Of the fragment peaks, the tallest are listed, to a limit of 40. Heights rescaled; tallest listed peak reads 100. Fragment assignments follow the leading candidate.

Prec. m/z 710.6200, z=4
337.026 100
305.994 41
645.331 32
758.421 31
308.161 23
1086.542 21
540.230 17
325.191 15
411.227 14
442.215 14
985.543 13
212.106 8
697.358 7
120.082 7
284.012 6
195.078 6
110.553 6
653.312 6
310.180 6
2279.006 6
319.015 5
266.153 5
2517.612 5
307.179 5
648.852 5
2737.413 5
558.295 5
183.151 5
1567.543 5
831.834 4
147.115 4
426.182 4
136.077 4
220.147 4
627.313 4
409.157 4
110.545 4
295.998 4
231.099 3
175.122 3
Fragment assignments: 147.12 [y1 +K] | 310.18 [y2 +Y] | 411.23 [y3 +T] | 558.30 [y4 +F] | 645.33 [y5 +S] | 758.42 [y6 +L] | 985.54 [y8 +NL] | 627.31 [y5-18] | 325.19 [int NPL] | 120.08 [immonium F] | 136.08 [immonium Y]
Peptide call: SDFAALLTGPLQRNPLC(cam)NLLSFTYK (confidence 90%)
Mass error: -8.1 ppm
Share of listed intensity explained: 29%
Bond coverage: 7 of 24
Protein match: Centromere protein O (CENPO, Q9BU64)
Protein positions: 199-223
Measured neutral mass: 2838.451 Da
Residues whose order the peaks leave open: S1-C17, N18-L19

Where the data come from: The sample originates from Homo sapiens. Peptides were fragmented with HCD.